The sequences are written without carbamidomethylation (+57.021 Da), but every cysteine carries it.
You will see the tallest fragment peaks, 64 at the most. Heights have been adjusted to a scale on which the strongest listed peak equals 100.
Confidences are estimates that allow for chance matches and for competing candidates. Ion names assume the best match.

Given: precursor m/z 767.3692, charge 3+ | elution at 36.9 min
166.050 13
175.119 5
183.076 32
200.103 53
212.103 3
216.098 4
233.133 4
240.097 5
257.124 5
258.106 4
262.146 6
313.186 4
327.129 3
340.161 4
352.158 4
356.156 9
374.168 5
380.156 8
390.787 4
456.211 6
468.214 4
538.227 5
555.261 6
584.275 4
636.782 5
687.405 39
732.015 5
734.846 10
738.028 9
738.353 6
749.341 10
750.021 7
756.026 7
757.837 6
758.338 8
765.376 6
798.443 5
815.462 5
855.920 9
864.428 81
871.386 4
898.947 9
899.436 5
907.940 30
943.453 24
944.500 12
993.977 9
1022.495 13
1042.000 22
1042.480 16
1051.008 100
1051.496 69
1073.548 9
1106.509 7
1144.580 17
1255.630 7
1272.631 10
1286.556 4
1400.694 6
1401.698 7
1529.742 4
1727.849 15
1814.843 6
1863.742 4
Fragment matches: y20^2 (1051.008) | y15^2 (864.428) | b2 (200.103) | y6 (687.405) | b2-NH3 (183.076) | y16^2 (907.940) | y17^2 (943.453) | y20-H2O^2 (1042.000) | y10 (1144.580) | y20-NH3^2 (1042.480) | y15 (1727.849) | y19^2 (1022.495) | y8 (944.500) | y11 (1272.631) | y9 (1073.548) | y18^2 (993.977) | y15-NH3^2 (855.920) | y16-H2O^2 (898.947) | y11-NH3 (1255.630) | y12 isotope (1401.698) | y21-NH3^2 (1106.509) | y16 (1814.843) | b7-H2O (555.261) | y12 (1400.694) | y13^2 (765.376) | internal-PTEQ (456.211) | b3 (257.124) | y7 (815.462) | b3-NH3 (240.097) | y16-NH3^2 (899.436) | y7-NH3 (798.443) | internal-PSK (313.186) | internal-GGT (216.098) | internal-EQ (258.106) | b6-H2O (468.214) | y13 (1529.742)
Ranked matches: {"AQGGTASPTEQQAEEQPSKLDK": 0.99}
Error: -3.1 ppm
Explained intensity: 72%
Bonds covered: 14 of 21
From protein: Golgin subfamily B member 1 isoform X11 (Golgb1, A0A9J7JGC2)
Taxon: Cricetulus griseus
Neutral mass: 2299.086 Da
Order not fixed by the main ion series: A1-Q2, P8-T9, P17-K22

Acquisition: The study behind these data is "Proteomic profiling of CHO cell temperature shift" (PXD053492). This one is from Cricetulus griseus. The study asks how lowering culture temperature changes the proteome of a monoclonal antibody-producing CHO-K1 cell line. Shake-flask cultures were grown at 37 °C, and after 48 h some flasks were shifted to 31 °C while the others stayed at 37 °C. Cells were sampled for label-free LC-MS/MS proteomics. The protein sample was treated with trypsin for digestion. Setup: Orbitrap Eclipse, HCD.